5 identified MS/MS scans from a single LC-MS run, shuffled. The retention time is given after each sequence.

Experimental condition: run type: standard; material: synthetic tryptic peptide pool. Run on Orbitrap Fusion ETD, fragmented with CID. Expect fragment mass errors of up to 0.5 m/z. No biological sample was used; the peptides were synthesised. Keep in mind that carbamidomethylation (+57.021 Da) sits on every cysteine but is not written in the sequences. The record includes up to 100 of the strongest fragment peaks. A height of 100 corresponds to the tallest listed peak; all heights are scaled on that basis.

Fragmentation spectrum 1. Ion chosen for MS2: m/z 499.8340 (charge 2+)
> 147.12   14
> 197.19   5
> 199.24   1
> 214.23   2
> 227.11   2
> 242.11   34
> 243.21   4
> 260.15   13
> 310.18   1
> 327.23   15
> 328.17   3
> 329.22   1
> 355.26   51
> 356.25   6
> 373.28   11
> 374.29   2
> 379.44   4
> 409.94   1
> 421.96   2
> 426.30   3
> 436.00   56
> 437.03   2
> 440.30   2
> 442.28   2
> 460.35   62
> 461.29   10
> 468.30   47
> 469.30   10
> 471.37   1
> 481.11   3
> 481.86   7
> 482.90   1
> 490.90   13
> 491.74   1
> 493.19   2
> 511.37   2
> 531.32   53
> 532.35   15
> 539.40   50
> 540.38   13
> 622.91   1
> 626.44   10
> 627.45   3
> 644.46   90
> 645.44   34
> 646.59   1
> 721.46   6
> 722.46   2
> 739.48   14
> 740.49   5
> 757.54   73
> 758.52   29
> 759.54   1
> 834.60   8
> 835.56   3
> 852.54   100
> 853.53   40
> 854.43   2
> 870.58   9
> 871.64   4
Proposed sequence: GAIIIASLIK 99%
Labelled peaks:
y1: 147.12
y2: 260.15
y3: 373.28
y4: 460.35
y5: 531.32
y6: 644.46
y7: 757.54
y7^2+: 379.44
y8: 870.58
y8^2+: 436.00
b3: 242.11
b4: 355.26
b5: 468.30
b6: 539.40
b7: 626.44
b8: 739.48
b9: 852.54
b8-H2O: 721.46
b9-H2O: 834.60
a3: 214.23
a4: 327.23
a5: 440.30
a6: 511.37
precursor-H2O^2+: 490.90
y3 13C: 374.29
y4 13C: 461.29
b5 13C: 469.30
y5 13C: 532.35
b6 13C: 540.38
y6 13C: 645.44
y7 13C: 758.52
b9 13C: 853.53
y8 13C: 871.64
Elution time: 48.1 minutes

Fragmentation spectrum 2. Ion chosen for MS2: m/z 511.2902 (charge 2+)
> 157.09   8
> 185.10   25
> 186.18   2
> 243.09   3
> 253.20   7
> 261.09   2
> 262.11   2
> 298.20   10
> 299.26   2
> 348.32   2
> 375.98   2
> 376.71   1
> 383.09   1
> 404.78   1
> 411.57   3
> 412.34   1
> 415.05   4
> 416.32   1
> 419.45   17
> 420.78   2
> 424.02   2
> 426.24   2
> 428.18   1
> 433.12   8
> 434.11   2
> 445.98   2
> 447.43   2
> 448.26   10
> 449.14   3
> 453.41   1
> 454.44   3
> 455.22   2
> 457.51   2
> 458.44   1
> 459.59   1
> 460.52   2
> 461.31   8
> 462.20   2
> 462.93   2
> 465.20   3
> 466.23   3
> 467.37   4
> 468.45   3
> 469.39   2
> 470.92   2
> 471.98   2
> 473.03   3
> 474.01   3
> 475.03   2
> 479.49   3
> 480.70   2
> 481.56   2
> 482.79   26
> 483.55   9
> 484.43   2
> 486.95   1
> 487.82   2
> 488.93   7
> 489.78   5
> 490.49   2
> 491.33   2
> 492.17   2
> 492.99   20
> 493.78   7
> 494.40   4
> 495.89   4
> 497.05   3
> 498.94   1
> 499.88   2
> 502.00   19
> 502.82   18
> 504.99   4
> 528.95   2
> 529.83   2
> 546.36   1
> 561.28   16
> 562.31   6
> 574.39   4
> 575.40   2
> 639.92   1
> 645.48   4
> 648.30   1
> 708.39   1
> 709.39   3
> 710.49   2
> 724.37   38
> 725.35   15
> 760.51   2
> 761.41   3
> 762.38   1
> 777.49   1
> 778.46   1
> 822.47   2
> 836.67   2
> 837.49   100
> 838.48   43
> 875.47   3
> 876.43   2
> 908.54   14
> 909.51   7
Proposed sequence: IALYIWDK 99%
Labelled peaks:
y3: 448.26
y4: 561.28
y5: 724.37
y6: 837.49
y6^2+: 419.45
y7: 908.54
b2: 185.10
b3: 298.20
b4: 461.31
b5: 574.39
b6: 760.51
b7: 875.47
a2: 157.09
y3 13C: 449.14
b4 13C: 462.20
y4 13C: 562.31
b5 13C: 575.40
y5 13C: 725.35
y6 13C: 838.48
b7 13C: 876.43
y7 13C: 909.51
Elution time: 44.2 minutes

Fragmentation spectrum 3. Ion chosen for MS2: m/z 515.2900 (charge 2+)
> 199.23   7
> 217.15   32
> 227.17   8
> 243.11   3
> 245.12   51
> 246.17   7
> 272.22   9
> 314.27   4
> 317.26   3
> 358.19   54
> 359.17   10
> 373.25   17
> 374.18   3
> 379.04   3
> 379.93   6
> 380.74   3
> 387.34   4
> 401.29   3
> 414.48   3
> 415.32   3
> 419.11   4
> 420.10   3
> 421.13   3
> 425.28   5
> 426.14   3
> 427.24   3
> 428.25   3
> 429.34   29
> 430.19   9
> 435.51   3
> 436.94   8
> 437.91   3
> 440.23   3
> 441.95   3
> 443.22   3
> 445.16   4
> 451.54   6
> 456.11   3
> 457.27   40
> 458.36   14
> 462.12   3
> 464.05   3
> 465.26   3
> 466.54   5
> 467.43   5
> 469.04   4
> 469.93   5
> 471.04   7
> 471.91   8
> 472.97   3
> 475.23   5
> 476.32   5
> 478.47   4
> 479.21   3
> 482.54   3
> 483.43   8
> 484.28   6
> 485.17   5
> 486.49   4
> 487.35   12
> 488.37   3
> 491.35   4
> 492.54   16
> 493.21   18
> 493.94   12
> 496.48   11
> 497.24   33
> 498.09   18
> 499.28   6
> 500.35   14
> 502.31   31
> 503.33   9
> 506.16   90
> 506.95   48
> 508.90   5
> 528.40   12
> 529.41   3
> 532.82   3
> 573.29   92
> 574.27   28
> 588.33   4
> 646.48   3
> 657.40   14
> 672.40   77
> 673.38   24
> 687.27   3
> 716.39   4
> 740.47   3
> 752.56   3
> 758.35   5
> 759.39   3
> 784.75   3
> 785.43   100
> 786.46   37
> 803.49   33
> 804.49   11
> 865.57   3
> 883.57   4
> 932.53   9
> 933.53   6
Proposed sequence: PFLVAETPR 99%
Labelled peaks:
y2: 272.22
y3: 373.25
y4: 502.31
y5: 573.29
y6: 672.40
y7: 785.43
y8: 932.53
b2: 245.12
b3: 358.19
b4: 457.27
b5: 528.40
b6: 657.40
b7: 758.35
b2-H2O: 227.17
b7-H2O: 740.47
a2: 217.15
a4: 429.34
a5: 500.35
precursor-H2O^2+: 506.16
b3 13C: 359.17
y3 13C: 374.18
b4 13C: 458.36
y4 13C: 503.33
b5 13C: 529.41
y5 13C: 574.27
y6 13C: 673.38
b7 13C: 759.39
y7 13C: 786.46
y8 13C: 933.53
Elution time: 42.0 minutes

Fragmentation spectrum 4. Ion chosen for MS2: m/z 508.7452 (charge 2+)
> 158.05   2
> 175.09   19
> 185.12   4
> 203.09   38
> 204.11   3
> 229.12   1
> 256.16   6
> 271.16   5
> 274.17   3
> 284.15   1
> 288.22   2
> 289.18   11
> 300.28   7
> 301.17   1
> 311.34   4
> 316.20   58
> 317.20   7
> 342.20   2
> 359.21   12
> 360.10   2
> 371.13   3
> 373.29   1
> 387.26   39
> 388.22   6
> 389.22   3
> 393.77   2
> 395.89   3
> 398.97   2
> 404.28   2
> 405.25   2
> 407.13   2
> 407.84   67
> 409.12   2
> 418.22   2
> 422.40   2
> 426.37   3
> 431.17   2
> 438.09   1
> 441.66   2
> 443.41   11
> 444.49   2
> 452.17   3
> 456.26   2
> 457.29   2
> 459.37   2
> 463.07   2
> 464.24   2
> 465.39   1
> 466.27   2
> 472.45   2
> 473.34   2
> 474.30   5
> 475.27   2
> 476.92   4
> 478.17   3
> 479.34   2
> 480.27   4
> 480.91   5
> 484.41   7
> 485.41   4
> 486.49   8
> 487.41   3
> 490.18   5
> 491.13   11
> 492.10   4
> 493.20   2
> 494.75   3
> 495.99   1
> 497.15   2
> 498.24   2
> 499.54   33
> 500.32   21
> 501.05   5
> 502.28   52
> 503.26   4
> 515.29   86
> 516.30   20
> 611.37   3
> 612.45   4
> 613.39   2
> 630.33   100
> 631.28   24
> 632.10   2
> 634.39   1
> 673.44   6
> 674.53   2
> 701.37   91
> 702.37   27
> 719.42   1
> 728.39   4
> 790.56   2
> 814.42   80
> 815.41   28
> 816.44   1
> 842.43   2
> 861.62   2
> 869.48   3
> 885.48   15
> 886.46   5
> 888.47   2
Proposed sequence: MALADPENR 99%
Labelled peaks:
y2: 289.18
y4: 515.29
y5: 630.33
y6: 701.37
y7: 814.42
y7^2+: 407.84
y8: 885.48
y8^2+: 443.41
b2: 203.09
b3: 316.20
b4: 387.26
b5: 502.28
b7: 728.39
b8: 842.43
y2-H2O: 271.16
b2-H2O: 185.12
a4: 359.21
a5: 474.30
a2 or y1: 175.09
precursor-H2O^2+: 499.54
b4 13C: 388.22
b5 13C: 503.26
y4 13C: 516.30
y5 13C: 631.28
y6 13C: 702.37
y7 13C: 815.41
y8 13C: 886.46
Elution time: 24.6 minutes

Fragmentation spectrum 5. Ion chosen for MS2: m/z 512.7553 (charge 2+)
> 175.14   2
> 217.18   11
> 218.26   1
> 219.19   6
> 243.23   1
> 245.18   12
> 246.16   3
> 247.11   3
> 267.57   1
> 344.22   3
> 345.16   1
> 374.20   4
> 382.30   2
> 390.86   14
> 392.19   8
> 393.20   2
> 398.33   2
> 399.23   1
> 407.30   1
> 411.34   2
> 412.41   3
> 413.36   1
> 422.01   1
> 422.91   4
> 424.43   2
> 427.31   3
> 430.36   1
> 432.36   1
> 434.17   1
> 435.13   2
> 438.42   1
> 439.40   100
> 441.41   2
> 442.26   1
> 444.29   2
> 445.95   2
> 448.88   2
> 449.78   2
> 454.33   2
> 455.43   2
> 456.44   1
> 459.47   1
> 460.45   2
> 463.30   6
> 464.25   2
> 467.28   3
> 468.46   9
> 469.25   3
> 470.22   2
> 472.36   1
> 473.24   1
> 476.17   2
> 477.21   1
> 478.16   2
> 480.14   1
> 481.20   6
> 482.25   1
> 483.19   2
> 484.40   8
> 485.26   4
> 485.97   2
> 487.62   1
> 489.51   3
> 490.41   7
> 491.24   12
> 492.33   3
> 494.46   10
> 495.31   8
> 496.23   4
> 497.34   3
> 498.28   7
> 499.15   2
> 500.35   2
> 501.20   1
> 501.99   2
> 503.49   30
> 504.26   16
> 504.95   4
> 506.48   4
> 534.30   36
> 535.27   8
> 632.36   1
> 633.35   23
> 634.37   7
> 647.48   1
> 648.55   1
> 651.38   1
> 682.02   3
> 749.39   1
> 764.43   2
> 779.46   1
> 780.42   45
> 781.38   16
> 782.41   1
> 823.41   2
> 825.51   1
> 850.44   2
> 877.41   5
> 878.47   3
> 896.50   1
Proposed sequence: FPFVCQAR 99%
Labelled peaks:
y2: 246.16
y4: 534.30
y5: 633.35
y6: 780.42
y6^2+: 390.86
y7: 877.41
y7^2+: 439.40
b2: 245.18
b3: 392.19
b4: 491.24
a2: 217.18
a4: 463.30
precursor-H2O^2+: 503.49
b3 13C: 393.20
b4 13C: 492.33
y4 13C: 535.27
y5 13C: 634.37
y6 13C: 781.38
y7 13C: 878.47
Elution time: 35.4 minutes